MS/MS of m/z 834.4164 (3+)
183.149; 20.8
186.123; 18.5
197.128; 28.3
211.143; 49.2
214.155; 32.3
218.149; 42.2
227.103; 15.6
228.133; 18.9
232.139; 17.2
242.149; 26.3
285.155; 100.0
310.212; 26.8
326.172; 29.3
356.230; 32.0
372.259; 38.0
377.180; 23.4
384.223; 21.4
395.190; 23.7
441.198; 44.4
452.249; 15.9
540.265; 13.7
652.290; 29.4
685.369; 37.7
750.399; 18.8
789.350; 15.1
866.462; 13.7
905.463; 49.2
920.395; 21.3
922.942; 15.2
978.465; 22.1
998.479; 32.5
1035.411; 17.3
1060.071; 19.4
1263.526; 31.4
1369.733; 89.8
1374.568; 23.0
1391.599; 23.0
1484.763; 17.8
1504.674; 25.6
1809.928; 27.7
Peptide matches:
1. QLTSVQGGLLIQDLDMHGFDDAK - 90%
Mods: none; Intensity explained: 33%; Backbone bonds with an ion: 10 of 22; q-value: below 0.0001; Protein: Bifunctional purine biosynthesis protein PurH (purH, A0ABM5LTC5); Order taken from the database: Q1-L2, T3-Q6, G7-L10, D13-L14, G18-D21, A22-K23
Fragment ions: [(218.149, "y2"), (652.290, "y6"), (789.350, "y7"), (920.395, "y8"), (1035.411, "y9"), (1263.526, "y11"), (1391.599, "y12"), (1504.674, "y13"), (922.942, "y17++"), (242.149, "b2"), (1374.568, "y12-NH3"), (978.465, "y18-NH3++"), (326.172, "b3-NH3"), (866.462, "b9-H2O"), (214.155, "a2"), (228.133, "GGL internal")]
Looks chimeric with: VANVPIVPEVDPPEELFAVDPKK/3 at m/z 834.79, with b3 285.155, y3 372.259, b4 384.223, y12 1369.733, y13 1484.763, y16 1809.928

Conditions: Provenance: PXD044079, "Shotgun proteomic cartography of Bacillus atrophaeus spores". The material is from Bacillus atrophaeus ATCC 9372. Conditions of this sample: strain: ATCC 9372; material: spores; extract: SDS-PAGE single band, trypsin digest. The digestion used trypsin. Data were collected on Q Exactive HF.